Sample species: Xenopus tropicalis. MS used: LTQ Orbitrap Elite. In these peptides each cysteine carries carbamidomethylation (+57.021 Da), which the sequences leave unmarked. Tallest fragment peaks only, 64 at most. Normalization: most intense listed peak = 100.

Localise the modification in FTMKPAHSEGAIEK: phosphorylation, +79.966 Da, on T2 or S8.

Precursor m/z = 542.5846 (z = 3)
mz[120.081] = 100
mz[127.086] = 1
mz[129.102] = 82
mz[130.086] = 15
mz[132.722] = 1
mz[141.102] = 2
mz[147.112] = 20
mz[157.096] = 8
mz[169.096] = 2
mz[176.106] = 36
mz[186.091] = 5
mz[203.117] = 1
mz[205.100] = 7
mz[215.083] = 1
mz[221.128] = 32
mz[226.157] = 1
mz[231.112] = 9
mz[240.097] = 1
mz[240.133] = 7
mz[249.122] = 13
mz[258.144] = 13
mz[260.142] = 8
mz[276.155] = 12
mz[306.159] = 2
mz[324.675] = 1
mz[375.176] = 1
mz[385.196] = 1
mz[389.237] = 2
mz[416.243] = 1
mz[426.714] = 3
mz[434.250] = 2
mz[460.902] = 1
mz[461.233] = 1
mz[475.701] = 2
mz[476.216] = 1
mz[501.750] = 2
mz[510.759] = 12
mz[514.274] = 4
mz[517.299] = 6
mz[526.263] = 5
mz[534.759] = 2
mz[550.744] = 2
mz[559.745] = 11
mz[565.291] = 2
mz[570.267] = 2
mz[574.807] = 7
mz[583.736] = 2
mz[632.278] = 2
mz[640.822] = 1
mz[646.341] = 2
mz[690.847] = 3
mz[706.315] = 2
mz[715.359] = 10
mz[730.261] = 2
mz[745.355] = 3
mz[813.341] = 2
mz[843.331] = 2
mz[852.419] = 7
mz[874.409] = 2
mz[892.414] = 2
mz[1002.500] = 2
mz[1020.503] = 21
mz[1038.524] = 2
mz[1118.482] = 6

With the modification at S8, the peptide reads FTMKPAHS[Phospho]EGAIEK. The modification must be on S8, not on T2, to fit b2 at 249.122, y10^2 at 559.745 and y10 at 1118.482.

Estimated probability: 99%
Interpreted peaks: 147.112: y1, 276.155: y2, 389.237: y3, 517.299: y5, 646.341: y6, 813.341: y7, 475.701: y8^2, 1118.482: y10, 559.745: y10^2, 249.122: b2, 583.736: b10^2, 129.102: y1-H2O, 130.086: y1-NH3, 258.144: y2-H2O, 715.359: y7-H3PO4, 852.419: y8-H3PO4, 426.714: y8-H3PO4^2, 1020.503: y10-H3PO4, 510.759: y10-H3PO4^2, 550.744: y10-H2O^2, 574.807: y11-H3PO4^2, 690.847: y13-H3PO4^2, 231.112: b2-H2O, 570.267: b11-H3PO4^2, 221.128: a2, 141.102: int. PA-CO, 169.096: int. PA, 226.157: int. KP, 260.142: int. MK, 306.159: int. PAH, 434.250: int. KPAH, 120.081: imm F